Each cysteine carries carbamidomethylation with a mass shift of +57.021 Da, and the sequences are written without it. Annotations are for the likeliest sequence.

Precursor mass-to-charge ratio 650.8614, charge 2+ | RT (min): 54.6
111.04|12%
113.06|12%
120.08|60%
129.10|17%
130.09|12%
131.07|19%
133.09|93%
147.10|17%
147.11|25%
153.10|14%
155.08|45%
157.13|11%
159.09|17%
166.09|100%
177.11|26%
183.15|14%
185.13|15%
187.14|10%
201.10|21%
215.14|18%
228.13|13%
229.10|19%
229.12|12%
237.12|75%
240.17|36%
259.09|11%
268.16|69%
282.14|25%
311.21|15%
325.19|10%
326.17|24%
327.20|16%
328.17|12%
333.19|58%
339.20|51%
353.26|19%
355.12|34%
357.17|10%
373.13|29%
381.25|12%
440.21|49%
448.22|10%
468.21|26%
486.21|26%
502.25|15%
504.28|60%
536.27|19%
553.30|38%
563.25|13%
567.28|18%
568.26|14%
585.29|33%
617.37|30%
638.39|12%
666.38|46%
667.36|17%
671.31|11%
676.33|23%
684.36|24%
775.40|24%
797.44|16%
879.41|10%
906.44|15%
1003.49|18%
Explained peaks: 166.09 y(1), 237.12 y(2), 504.28 y(5), 617.37 y(6), 259.09 b(2), 373.13 b(3), 486.21 b(4), 585.29 b(5), 684.36 b(6), 797.44 b(7), 355.12 b(3)-H2O, 468.21 b(4)-H2O, 567.28 b(5)-H2O, 568.26 b(5)-NH3, 268.16 LPG internal, 327.20 NLV internal, 339.20 PGIA internal, 357.17 ENL internal, 381.25 LPGI internal, 120.08 imm F
First choice: EENLVVLPGIAF
Posterior probability: 99%
Runners-up: nothing close
Elemental formula: C61H97N13O18; Monoisotopic mass: 1299.7075 Da; Precursor error: +0.6 ppm; Explained intensity: 43%; Bond coverage: 8 of 11; Cleavage: one end was not made by the enzyme; Stretches of unproven order: P8-I10

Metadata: organism=Arabidopsis thaliana. Sample conditions: material: anthers; time: flower stage 12-15; genotype: wild type; extract: anti-FLAG immunoprecipitation. The proteins underwent trypsin digestion. Run on LTQ, fragmented with HCD.